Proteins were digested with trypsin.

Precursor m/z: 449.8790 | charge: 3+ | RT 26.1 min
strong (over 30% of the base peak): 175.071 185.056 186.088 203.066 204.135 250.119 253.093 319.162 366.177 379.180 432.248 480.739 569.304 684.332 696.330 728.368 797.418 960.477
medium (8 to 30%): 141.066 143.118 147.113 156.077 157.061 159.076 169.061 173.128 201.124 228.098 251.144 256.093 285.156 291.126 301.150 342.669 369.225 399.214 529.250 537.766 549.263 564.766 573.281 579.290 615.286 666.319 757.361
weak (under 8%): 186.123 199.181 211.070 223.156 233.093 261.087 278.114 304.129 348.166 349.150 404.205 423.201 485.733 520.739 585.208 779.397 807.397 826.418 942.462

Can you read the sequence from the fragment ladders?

Charge 3+ and m/z 449.8790 put the neutral mass of the precursor at 1346.615 Da.

With water plus a proton (19.018) as the starting point, the y ladder from the C-terminus reads:
y1 147.113: +128.095 = K
y2 204.135: +57.022 = G
y3 319.162: +115.027 = tentatively D
y4 432.248: +113.086 = L/I
y5 569.304: +137.056 = H
y6 684.332: +115.028 = D
y7 797.418: +113.086 = L/I
y8 960.477: +163.059 = Y
The whole peptide (MH+) lies 387.15 above the last y ion, matching a gap, not read here

Reading, N- to C-terminus: <gap 387.15>YLDHL<gap 115.027>GK (unresolved stretches are given as masses). L stands for leucine or isoleucine, which have the same mass.

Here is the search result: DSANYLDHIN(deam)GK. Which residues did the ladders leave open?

387.15 = DSAN (calculated 387.139)
115.027 = N(deam) (calculated 115.027)
Whole peptide: calculated 1346.610 Da, measured 1346.615.

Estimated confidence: 0.99
Fragment matches: internal SA-H2O (141.066) | y1 (147.113) | internal SA (159.076) | a2 (175.071) | b2-H2O (185.056) | internal AN (186.088) | y2-H2O (186.123) | b2 (203.066) | y2 (204.135) | internal NY-CO (250.119) | internal DH (253.093) | b3-H2O (256.093) | internal NY (278.114) | y5++ (285.156) | y3-H2O (301.150) | y3 (319.162) | y6++ (342.669) | internal ANY (349.150) | internal LDH (366.177) | y7++ (399.214) | internal HIN(deam)G (423.201) | y4 (432.248) | y8++ (480.739) | y9-NH3++ (529.250) | y9++ (537.766) | y10-NH3++ (564.766) | y5 (569.304) | y10++ (573.281) | y6-H2O (666.319) | y6 (684.332) | y7-H2O (779.397) | y7 (797.418) | y8-H2O (942.462) | y8 (960.477)